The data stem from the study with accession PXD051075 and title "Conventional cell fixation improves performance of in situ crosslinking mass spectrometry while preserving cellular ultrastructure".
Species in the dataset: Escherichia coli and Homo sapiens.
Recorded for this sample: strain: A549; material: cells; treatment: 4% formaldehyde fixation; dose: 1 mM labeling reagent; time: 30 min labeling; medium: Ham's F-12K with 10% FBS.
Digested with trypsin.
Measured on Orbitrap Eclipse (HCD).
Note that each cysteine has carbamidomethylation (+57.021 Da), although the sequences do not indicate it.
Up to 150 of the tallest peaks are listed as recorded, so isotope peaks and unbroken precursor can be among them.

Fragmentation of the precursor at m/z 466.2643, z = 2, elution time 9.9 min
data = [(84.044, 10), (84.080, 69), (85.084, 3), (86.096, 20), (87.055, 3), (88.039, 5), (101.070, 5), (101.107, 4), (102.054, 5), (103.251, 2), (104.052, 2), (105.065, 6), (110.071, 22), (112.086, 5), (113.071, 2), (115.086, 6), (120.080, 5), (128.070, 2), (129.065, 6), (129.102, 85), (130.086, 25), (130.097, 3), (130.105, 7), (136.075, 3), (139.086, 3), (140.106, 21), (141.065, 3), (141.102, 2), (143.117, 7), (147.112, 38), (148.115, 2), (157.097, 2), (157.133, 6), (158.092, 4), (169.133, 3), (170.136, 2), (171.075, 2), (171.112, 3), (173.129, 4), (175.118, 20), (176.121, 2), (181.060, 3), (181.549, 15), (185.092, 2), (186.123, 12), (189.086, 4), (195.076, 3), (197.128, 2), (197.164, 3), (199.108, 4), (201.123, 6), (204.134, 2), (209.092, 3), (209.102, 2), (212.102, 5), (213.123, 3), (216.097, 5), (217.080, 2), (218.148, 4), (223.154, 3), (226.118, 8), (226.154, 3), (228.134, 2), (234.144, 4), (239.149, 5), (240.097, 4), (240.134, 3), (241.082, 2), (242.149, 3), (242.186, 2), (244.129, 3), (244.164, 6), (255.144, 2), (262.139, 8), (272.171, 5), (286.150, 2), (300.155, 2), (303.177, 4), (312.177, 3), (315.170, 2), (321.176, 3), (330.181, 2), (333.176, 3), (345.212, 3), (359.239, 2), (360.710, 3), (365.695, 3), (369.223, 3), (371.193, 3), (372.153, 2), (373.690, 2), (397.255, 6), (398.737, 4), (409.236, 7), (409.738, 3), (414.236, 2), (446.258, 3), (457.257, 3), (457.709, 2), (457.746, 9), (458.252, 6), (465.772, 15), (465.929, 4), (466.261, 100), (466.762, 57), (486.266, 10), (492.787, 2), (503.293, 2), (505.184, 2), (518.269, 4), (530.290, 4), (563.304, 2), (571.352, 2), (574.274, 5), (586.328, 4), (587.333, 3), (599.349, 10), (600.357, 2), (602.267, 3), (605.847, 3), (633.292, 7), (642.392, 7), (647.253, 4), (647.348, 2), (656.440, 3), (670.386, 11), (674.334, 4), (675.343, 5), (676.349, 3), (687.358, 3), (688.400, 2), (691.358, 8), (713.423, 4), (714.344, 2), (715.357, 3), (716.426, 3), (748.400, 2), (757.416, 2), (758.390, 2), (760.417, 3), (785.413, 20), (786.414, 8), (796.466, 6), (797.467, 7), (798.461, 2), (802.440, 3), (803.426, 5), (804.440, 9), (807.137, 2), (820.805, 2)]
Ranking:
1. TDLRK(+56.03)DK 40%
2. TDRLK(+56.03)DK 10%
3. other 50%
Interpreted peaks under the best match:
ion	m/z
parent++	466.261
y1-H2O	129.102
imm. K-NH3	84.080
parent++ isotope	466.762
y1	147.112
y1-NH3	130.086
b6	785.413
imm. L/I	86.096
b5	670.386
b4	486.266
parent-NH3++	457.746
y2	262.139
b6 isotope	786.414
y1-H2O isotope	130.105
a5	642.392
parent-NH3++ isotope	458.252
imm. R-NH3	112.086
imm. D	88.039
a2	189.086
imm. K	101.107
imm. K-NH3 isotope	85.084
y2-H2O	244.129
parent-H2O++	457.257
y3	446.258
y1 isotope	148.115
b2	217.080
a6	757.416